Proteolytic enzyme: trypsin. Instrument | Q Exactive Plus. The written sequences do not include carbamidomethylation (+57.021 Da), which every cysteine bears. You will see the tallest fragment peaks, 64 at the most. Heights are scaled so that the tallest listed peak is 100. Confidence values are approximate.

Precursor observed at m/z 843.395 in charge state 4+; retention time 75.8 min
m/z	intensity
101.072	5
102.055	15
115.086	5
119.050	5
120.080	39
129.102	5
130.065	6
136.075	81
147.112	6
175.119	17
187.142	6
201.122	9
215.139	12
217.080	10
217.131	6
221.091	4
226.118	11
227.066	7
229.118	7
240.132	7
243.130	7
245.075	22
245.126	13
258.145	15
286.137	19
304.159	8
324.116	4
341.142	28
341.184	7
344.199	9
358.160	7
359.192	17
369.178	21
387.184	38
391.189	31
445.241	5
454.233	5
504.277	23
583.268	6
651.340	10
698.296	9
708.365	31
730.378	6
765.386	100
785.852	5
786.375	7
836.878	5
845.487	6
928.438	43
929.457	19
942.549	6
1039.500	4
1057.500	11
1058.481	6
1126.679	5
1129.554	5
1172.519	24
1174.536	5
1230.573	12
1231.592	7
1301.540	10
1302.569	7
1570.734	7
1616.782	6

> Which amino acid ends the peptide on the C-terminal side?
Arginine, written R.

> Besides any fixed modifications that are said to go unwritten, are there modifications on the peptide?
Yes. Modification(s): deamidation on N1.

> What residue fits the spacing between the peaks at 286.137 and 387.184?
The difference is 101.047, which corresponds to threonine (T), residue mass 101.048.

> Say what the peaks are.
[(175.119, "y1 +R"), (304.159, "y2 +E"), (391.189, "y3 +S"), (504.277, "y4 +L"), (651.340, "y5 +F"), (708.365, "y6 +G"), (765.386, "y7 +G"), (928.438, "y8 +Y"), (1057.500, "y9 +E"), (1172.519, "y10 +D"), (1301.540, "y11 +E"), (286.137, "b3 +N[+0.9840]GI"), (387.184, "b4 +T"), (730.378, "b7 +PFV"), (1616.782, "b14"), (1039.500, "y9-H2O"), (369.178, "b4-H2O"), (258.145, "a3"), (359.192, "a4"), (187.142, "int IT-CO"), (201.122, "int VT"), (215.139, "int IT"), (217.080, "int DT"), (217.131, "int PF-CO"), (221.091, "int YG"), (226.118, "int PQ"), (227.066, "int ED-H2O"), (229.118, "int DL"), (245.075, "int ED"), (245.126, "int PF"), (341.142, "int PQD"), (358.160, "int DLE"), (445.241, "int TPFV"), (583.268, "int PQDLE"), (698.296, "int PQDLED"), (101.072, "imm(Q)"), (102.055, "imm(E)"), (120.080, "imm(F)"), (136.075, "imm(Y)")]

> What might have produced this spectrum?
N[+0.9840]GITPFVTVFHWDTPQDLEDEYGGFLSER 0.95

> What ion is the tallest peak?
The peak at m/z 765.386 is y7: the last 7 residues (GGFLSER), charge 1+.

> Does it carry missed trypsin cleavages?
No, none.

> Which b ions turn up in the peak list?
b3, b4, b7 and b14.